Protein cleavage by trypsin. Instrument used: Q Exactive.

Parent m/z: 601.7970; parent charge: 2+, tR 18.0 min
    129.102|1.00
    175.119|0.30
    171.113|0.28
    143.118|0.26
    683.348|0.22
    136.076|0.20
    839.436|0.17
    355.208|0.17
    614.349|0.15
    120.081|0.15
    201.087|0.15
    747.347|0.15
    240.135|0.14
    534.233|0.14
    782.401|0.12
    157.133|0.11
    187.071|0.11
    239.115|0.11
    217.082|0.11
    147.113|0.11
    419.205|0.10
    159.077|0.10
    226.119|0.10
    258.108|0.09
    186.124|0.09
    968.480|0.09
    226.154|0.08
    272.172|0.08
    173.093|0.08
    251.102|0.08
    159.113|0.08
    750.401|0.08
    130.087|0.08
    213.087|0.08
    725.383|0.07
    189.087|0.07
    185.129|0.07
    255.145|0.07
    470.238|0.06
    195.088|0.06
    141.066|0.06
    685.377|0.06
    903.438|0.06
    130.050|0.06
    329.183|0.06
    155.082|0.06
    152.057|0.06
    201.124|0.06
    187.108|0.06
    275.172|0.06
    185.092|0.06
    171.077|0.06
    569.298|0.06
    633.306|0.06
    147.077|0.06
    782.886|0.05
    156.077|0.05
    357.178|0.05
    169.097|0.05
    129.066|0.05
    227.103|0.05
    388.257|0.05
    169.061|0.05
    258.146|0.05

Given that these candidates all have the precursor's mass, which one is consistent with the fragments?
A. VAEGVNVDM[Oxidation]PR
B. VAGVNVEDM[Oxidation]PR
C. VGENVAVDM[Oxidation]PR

Answer: A
Matches (b and y ions) = 9 for A, 5 for B and 5 for C.

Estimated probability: 99%
Peak assignments: [(143.118, "a2+"), (171.113, "b2+"), (175.119, "y1+"), (255.145, "y2-NH3+"), (258.108, "int. AEG"), (272.172, "y2+"), (329.183, "a4+"), (355.208, "y3-CH4SO+"), (357.178, "b4+"), (419.205, "y3+"), (470.238, "y4-CH4SO+"), (534.233, "y4+"), (633.306, "y5+"), (683.348, "y6-CH4SO+"), (747.347, "y6+"), (839.436, "y8-CH4SO+"), (903.438, "y8+"), (968.480, "y9-CH4SO+")]